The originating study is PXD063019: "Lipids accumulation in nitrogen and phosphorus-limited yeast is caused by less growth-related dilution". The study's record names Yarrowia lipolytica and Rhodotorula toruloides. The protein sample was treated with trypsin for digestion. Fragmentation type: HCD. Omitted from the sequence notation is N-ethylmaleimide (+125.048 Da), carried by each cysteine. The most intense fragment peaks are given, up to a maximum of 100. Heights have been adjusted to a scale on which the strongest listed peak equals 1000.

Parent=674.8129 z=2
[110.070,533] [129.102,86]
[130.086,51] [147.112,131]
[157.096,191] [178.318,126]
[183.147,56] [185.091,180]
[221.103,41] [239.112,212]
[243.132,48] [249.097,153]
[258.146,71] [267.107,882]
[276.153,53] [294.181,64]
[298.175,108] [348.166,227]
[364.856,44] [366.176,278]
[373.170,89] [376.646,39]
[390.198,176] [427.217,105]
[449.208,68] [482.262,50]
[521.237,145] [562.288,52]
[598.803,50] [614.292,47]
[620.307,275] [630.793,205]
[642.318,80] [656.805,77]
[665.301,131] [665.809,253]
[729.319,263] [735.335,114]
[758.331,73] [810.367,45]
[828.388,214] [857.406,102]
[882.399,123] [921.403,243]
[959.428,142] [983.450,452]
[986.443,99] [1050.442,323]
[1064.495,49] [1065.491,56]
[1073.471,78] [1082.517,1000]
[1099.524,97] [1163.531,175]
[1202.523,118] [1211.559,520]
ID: HEVTFDVMNEK, secure
Theoretical neutral mass: 1347.6129 Da | Mass error: -1.2 ppm | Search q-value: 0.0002 | Order taken from the database: none
Identified fragments:
mz,ion
110.070,imm. H
129.102,y1-H2O
130.086,y1-NH3
147.112,y1
239.112,a2
249.097,b2-H2O
258.146,y2-H2O
267.107,b2
276.153,y2
348.166,b3-H2O
366.176,b3
373.170,y3-NH3
390.198,y3
521.237,y4
614.292,b5
620.307,y5
665.809,parent-H2O²⁺
729.319,b6
735.335,y6
828.388,b7
882.399,y7
959.428,b8
983.450,y8
1065.491,y9-NH3
1073.471,b9
1082.517,y9
1202.523,b10
1211.559,y10